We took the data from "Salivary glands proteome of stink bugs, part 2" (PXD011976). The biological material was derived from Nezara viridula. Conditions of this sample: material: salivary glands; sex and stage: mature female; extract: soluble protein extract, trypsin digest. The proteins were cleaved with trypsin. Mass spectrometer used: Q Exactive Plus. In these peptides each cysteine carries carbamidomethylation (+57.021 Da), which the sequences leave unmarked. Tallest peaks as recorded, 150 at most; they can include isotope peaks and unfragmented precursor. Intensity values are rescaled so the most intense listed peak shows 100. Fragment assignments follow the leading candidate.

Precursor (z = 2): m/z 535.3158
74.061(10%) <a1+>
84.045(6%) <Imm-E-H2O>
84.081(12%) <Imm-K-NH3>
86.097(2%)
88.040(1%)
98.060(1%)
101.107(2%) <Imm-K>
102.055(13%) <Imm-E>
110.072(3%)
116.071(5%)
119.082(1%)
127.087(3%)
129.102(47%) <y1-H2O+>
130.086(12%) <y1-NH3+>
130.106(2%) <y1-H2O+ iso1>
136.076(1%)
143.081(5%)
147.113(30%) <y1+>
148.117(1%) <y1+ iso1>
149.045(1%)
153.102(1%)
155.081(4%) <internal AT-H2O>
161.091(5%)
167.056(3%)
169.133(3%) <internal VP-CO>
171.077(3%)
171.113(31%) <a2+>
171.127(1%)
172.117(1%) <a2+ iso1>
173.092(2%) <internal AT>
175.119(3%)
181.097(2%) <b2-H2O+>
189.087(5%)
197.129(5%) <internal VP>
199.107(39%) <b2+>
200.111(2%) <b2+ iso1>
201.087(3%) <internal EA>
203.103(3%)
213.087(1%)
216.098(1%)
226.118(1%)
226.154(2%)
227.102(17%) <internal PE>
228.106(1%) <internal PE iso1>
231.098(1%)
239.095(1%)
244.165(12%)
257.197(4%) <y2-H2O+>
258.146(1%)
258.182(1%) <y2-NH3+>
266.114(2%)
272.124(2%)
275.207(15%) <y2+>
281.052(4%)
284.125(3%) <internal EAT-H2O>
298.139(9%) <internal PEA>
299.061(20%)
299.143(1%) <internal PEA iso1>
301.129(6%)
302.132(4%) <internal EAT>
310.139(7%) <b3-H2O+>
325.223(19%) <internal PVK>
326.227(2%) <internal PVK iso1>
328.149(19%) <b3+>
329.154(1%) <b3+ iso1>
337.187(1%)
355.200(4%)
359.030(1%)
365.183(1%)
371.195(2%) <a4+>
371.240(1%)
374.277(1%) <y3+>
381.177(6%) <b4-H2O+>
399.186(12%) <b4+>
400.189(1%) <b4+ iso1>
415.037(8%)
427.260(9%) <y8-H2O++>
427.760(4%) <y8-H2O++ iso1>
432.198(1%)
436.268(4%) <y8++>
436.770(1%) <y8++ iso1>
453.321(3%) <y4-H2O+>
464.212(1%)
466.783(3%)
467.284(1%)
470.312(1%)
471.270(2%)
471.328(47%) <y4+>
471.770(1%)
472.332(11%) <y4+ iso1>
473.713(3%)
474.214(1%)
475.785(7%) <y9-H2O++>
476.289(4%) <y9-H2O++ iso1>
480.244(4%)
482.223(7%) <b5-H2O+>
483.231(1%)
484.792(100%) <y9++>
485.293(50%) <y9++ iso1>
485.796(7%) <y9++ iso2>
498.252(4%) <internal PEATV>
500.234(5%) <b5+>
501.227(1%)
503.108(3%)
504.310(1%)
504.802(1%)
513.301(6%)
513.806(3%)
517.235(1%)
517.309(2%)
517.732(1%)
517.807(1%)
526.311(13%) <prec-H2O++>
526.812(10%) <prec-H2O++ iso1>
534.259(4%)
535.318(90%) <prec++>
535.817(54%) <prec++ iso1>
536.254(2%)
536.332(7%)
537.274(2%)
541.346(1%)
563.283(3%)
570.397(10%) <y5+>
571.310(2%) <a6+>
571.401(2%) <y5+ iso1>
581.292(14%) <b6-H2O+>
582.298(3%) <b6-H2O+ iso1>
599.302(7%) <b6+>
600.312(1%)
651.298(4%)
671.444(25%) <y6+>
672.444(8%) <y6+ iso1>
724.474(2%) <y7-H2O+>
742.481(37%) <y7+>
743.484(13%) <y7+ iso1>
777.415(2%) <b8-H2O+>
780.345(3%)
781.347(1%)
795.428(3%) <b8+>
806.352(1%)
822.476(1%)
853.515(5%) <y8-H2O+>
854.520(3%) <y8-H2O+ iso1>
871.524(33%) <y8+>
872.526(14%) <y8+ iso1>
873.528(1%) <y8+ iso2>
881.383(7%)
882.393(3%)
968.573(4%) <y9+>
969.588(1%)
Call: TPEATVPVKK - near certain
Modified residues: none
Molecular formula: C48H84N12O15
Precursor mass error: -0.8 ppm
Intensity explained: 83%
From protein: FK506-binding protein (NEZAVI_LOCUS6572, A0A9P0MEG7)
Location: 286-295
Precursor neutral mass: 1068.617 Da
Order taken from the database: none